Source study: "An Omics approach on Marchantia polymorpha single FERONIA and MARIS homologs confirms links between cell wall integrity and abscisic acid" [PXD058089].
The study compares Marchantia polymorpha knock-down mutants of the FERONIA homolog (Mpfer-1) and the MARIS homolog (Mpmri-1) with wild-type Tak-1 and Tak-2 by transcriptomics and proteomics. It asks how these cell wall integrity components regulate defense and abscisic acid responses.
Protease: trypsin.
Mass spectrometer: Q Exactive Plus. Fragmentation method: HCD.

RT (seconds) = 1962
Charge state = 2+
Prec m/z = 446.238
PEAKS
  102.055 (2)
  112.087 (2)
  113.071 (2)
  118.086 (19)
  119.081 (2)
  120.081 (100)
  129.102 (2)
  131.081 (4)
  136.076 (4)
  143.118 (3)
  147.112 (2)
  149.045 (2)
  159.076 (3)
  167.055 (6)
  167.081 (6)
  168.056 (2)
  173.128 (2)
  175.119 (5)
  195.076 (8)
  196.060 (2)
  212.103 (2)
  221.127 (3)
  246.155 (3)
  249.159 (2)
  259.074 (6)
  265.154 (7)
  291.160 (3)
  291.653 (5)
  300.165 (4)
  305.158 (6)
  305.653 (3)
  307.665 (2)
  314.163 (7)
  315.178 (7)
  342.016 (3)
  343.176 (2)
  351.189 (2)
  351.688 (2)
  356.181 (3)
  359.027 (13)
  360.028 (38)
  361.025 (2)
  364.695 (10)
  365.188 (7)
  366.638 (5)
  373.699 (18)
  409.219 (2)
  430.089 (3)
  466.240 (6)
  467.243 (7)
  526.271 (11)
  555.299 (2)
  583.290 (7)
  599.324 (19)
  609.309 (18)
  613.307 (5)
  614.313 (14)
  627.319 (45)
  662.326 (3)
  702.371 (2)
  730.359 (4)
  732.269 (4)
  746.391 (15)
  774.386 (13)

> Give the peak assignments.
{"y1 +V": 118.09, "y2 +F": 265.15, "b2 +AS": 159.08, "b3 +R": 315.18, "b5 +PN": 526.27, "b6 +T": 627.32, "b6^2": 314.16, "b7 +F": 774.39, "b6-18": 609.31, "b6-18^2": 305.16, "b6-17^2": 305.65, "a2": 131.08, "a6": 599.32, "a7": 746.39, "int. PN": 212.10, "immonium R-17": 112.09, "immonium F": 120.08}

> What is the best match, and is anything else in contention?
* ASRPNTFV (confidence 98%)